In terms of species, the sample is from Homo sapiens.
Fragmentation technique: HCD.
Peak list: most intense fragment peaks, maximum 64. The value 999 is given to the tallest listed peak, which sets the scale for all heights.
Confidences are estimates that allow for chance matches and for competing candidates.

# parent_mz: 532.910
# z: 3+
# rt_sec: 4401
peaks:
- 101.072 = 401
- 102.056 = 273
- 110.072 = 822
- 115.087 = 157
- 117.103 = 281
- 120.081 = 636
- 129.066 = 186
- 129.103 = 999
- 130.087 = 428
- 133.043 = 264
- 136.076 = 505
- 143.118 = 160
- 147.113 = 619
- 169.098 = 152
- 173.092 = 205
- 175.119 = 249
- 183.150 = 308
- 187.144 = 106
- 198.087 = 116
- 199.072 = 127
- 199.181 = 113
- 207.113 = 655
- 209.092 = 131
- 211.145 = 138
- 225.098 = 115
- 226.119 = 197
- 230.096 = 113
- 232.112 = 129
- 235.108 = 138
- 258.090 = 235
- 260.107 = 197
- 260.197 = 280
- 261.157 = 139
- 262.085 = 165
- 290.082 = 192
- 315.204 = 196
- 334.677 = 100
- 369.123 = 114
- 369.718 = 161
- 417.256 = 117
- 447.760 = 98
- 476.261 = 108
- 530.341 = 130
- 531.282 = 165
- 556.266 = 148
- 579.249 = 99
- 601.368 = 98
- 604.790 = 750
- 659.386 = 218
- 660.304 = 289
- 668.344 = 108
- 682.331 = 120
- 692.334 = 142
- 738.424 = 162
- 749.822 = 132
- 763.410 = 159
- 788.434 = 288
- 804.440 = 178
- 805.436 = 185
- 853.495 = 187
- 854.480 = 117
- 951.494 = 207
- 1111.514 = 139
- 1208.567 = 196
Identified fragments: 147.11 = y1 +K, 417.26 = y3 +NR, 530.34 = y4 +L, 659.39 = y5 +Q[+0.9840], 788.43 = y6 +E, 951.49 = y7 +Y, 1111.51 = y8 +C[+57.0215], 556.27 = y8++, 1208.57 = y9 +P, 604.79 = y9++, 260.11 = b2 +VC[+57.0215], 129.10 = y1-H2O, 130.09 = y1-NH3, 660.30 = y10-H2O++, 232.11 = a2, 102.06 = Imm-E, 133.04 = Imm-C(cam), 136.08 = Imm-Y
Candidate peptides:
#1 VC[+57.0215]EPC[+57.0215]YEQ[+0.9840]LNRK (secure, 99%)
Mods: carbamidomethylation on C2, carbamidomethylation on C5 and deamidation on Q8 | Theoretical neutral mass: 1595.7072 Da | Bonds covered: 9 of 11 | Taxon: Homo sapiens | Order taken from the database: V1-C2, N10-R11